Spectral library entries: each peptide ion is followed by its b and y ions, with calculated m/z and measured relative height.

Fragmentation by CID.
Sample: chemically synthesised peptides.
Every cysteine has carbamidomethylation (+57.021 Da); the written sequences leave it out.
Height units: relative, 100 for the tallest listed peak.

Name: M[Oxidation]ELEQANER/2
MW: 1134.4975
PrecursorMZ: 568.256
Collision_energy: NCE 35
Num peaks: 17
175.119 3 y1
277.085 37 b2
304.162 10 y2
373.675 2 y6++
390.169 55 b3
418.204 28 y3
430.217 4 y7++
489.242 46 y4
519.212 30 b4
617.300 64 y5
647.271 12 b5
718.308 11 b6
746.343 100 y6
832.351 4 b7
859.427 73 y7
961.393 5 b8
988.469 5 y8

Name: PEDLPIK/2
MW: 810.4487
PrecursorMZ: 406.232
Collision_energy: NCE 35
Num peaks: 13
147.113 24 y1
227.103 27 b2
260.197 7 y2
293.184 3 y5++
342.130 43 b3
357.250 31 y3
357.705 5 y6++
455.214 25 b4
470.334 41 y4
552.266 26 b5
585.361 100 y5
665.350 29 b6
714.403 50 y6

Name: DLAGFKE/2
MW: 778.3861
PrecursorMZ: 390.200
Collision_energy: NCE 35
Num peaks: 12
148.060 5 y1
229.118 49 b2
276.155 4 y2
300.155 20 b3
316.674 1 b6++
332.687 2 y6++
357.177 4 b4
423.224 5 y3
480.245 39 y4
504.245 5 b5
551.282 100 y5
632.340 6 b6

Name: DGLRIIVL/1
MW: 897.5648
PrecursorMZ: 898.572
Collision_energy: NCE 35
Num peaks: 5
442.241 2 b4
668.409 2 b6
726.524 1 y6
767.477 7 b7
783.545 100 y7